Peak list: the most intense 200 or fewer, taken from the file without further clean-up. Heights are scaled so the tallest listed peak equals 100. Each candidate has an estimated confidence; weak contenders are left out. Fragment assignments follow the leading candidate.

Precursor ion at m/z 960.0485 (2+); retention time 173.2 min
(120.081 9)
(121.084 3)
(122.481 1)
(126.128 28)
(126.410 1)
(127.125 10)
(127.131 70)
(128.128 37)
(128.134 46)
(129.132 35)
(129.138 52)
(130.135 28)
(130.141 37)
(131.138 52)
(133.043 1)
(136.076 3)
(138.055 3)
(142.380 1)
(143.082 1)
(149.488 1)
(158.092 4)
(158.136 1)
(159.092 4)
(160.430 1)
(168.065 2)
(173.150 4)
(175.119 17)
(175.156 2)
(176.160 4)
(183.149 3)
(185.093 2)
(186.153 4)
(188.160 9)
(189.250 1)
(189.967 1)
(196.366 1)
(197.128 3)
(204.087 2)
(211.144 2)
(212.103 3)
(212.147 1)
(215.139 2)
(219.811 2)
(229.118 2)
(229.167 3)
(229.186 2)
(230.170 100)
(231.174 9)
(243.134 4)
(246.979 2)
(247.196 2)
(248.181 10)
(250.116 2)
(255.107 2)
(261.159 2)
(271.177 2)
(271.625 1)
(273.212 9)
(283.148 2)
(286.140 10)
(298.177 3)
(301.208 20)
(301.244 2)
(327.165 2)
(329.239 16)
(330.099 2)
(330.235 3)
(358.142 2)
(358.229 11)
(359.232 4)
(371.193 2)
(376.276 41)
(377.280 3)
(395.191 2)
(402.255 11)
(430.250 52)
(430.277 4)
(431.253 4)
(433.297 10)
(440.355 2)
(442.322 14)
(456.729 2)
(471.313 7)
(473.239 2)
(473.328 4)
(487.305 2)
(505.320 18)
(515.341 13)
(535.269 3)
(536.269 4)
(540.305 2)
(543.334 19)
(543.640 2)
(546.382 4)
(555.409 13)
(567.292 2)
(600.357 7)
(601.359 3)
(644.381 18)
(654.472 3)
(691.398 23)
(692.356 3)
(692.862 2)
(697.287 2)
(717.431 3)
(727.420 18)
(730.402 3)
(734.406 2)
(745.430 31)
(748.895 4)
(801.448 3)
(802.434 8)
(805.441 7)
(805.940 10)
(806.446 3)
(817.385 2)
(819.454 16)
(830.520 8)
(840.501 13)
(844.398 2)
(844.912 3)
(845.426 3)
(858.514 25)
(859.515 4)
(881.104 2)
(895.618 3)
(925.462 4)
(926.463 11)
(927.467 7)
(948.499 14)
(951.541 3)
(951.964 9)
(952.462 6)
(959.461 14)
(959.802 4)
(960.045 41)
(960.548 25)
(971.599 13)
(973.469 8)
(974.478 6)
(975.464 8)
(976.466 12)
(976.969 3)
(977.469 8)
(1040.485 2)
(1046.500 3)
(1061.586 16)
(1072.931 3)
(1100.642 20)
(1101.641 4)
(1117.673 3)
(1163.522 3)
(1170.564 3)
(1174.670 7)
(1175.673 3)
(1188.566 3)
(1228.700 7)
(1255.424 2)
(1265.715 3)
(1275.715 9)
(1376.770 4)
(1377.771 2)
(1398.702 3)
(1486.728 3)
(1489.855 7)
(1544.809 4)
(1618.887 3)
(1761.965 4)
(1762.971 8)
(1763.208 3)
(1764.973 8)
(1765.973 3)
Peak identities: reporter ion at 126.128, reporter ion at 127.125, reporter ion at 127.131, reporter ion at 128.128, reporter ion at 128.134, reporter ion at 129.132, reporter ion at 129.138, reporter ion at 130.135, reporter ion at 130.141, reporter ion at 131.138, immonium W at 159.092, LT-H2O internal at 197.128, LT internal at 215.139, whole tag at 230.170, whole tag 13C at 231.174, EL internal at 243.134, a1 at 273.212, b1 at 301.208, LEQ internal at 371.193, y1 at 376.276, y1 13C at 377.280, a2 at 402.255, b2 at 430.250, b2 13C at 431.253, y2-H2O at 487.305, y2 at 505.320, a3 at 515.341, b3 at 543.334, b4 at 644.381, y3 at 691.398, a5 at 717.431, b5-H2O at 727.420, b5 at 745.430, y4-H2O at 801.448, y4-NH3 at 802.434, y4 at 819.454, a6 at 830.520, b6-H2O at 840.501, b6 at 858.514, b6 13C at 859.515, y5 at 948.499, parent-NH3++ at 951.541, parent++ at 960.045, parent++ 13C at 960.548, b7 at 971.599, y6 at 1061.586, b8 at 1100.642, b8 13C at 1101.641, y7 at 1174.670, y7 13C at 1175.673, b9 at 1228.700, y8 at 1275.715, y9 at 1376.770, y9 13C at 1377.771, y10 at 1489.855, y11 at 1618.887
Best match: [+229.1629]-AELTTLLEQWEK[+229.1629] - secure, 99%
Mods: a TMT 6/10/11-plex tag on the N-terminus and a TMT 6/10/11-plex tag on K12; Molecular formula: C82[13C]8H145N17[15N]2O26; Theoretical neutral mass: 1918.0817 Da; Intensity explained: 69%; Backbone bonds with an ion: 11 of 11; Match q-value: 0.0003; Species: Homo sapiens; Order not fixed by the main ion series: none

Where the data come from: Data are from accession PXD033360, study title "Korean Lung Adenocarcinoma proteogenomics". Source organism: Homo sapiens. Proteolytic enzyme: trypsin. The peptide ions were fragmented by HCD; the mass spectrometer was Q Exactive.